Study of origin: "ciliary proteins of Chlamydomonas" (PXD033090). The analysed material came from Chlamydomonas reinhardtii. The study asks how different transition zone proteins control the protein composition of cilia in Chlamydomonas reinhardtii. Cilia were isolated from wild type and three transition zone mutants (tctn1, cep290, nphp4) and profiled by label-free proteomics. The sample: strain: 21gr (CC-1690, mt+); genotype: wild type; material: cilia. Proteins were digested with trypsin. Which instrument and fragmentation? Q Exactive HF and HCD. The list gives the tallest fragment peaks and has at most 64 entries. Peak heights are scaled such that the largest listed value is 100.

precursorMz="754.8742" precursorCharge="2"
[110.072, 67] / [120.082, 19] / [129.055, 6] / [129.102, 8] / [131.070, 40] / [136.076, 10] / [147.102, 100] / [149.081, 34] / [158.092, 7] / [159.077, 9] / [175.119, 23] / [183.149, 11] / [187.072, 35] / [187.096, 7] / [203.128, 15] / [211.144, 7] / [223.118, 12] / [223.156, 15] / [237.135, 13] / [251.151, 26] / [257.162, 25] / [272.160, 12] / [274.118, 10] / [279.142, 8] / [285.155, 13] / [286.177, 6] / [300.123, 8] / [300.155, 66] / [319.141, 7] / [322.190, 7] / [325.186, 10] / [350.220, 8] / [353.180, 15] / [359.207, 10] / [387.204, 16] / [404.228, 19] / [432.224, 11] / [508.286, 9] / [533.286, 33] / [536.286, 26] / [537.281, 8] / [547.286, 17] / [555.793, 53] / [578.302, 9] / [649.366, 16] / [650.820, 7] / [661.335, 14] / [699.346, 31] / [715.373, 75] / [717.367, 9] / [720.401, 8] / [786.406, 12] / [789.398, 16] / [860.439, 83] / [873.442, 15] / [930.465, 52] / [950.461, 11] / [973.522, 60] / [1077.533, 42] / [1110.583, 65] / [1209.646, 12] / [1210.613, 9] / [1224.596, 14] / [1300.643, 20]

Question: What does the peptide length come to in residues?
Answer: Its length is 16 residues.

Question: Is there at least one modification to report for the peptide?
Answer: Modifications to report: none.

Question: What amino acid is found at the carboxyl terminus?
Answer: Arginine, written R.

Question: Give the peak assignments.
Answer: 175.119 y1+, 547.286 y5+, 715.373 y7+, 786.406 y8+, 873.442 y9+, 930.465 y10+, 1077.533 y11+, 1224.596 y12+, 285.155 b4+, 432.224 b5+, 158.092 y1-NH3+, 717.367 y15-H2O++, 257.162 a4+, 404.228 a5+, 353.180 int PAPS, 120.082 imm(F)

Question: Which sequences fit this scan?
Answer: GGGLFFGSAPAPSSTR
Conf.: 0.90
Looks chimeric with: DALVHLAQQPFGGR (2+, m/z 754.90): 187.072 b2+, 300.155 b3+, 533.286 y5+, 536.286 b5+, 649.366 b6+, 720.401 b7+, 789.398 y7+, 860.439 y8+, 973.522 y9+, 1110.583 y10+, 1209.646 y11+